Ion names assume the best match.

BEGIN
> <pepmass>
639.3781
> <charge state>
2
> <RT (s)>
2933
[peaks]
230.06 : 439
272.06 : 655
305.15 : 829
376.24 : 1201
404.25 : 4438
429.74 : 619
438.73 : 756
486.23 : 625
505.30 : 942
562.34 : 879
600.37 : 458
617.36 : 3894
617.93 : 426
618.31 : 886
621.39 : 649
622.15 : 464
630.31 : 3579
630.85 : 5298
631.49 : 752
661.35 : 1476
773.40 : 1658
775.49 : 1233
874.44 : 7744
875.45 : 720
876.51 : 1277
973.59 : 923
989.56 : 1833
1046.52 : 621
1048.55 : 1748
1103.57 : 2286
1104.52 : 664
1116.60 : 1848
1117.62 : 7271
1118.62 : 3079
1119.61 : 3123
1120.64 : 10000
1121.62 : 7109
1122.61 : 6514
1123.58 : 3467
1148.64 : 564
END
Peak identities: 272.06 (y2-NH3), 376.24 (a1), 404.25 (b1), 486.23 (y4-NH3), 505.30 (b2), 562.34 (b3), 600.37 (y5-NH3), 617.36 (y5), 630.31 (p-H2O++), 661.35 (b4), 773.40 (y7), 775.49 (b5), 874.44 (y8), 875.45 (y8 isotope), 876.51 (b6), 989.56 (b7), 1103.57 (b8), 1104.52 (b8 isotope)
Leading candidate: (tmtpro)-VTGVNTINR
Match confidence: 0.99
Modified residues: a TMTpro tag on the N-terminus; Molecular formula: C48[13C]7H97N15[15N]2O17; Species: Streptomyces formicae; Neutral mass: 1276.742 Da; Residues whose order the peaks leave open: none

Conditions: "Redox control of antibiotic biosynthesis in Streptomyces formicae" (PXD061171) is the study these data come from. Biological source: Streptomyces formicae. Conditions of this sample: material: whole-cell biomass; medium: SFM agar; time: 5 days growth. Enzyme used for proteolysis: trypsin. The peptide ions were fragmented by CID; the mass spectrometer was Orbitrap Eclipse. The fragment scans are low resolution (about ±0.5 m/z).